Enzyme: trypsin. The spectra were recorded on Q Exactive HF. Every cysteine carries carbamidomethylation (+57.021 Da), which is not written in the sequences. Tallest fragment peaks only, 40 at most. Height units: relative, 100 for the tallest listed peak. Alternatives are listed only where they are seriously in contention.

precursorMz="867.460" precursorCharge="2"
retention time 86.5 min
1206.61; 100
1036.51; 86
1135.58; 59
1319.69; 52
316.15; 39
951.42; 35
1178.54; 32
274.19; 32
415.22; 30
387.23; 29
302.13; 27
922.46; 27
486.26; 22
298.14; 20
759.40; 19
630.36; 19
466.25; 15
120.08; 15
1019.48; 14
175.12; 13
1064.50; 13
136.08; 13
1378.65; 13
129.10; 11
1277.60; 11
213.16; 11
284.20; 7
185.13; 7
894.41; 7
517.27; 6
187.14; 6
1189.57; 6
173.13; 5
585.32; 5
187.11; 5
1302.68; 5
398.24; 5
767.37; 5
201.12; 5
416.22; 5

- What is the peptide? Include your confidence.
  ISDVLAVNYENLEVR (confidence 0.99)

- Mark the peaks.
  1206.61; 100 y10
1036.51; 86 y8
1135.58; 59 y9
1319.69; 52 y11
316.15; 39 b3
951.42; 35 ?
1178.54; 32 ?
274.19; 32 y2
415.22; 30 b4
387.23; 29 ?
302.13; 27 internal SDV
922.46; 27 y7
486.26; 22 ?
298.14; 20 b3-18
759.40; 19 y6
630.36; 19 y5
466.25; 15 ?
120.08; 15 ?
1019.48; 14 y8-17
175.12; 13 y1
1064.50; 13 ?
136.08; 13 immonium Y
1378.65; 13 ?
129.10; 11 ?
1277.60; 11 ?
213.16; 11 internal VL
284.20; 7 internal VLA
185.13; 7 ?
894.41; 7 ?
517.27; 6 ?
187.14; 6 ?
1189.57; 6 y10-17
173.13; 5 a2
585.32; 5 ?
187.11; 5 ?
1302.68; 5 y11-17
398.24; 5 internal LAVN
767.37; 5 ?
201.12; 5 b2
416.22; 5 ?
Looks chimeric with: LATATVNLGFDDQDVR, 2+, precursor 867.94. Ions: b2 185.13, y4 517.27, y8 951.42, y9 1064.50, y10 1178.54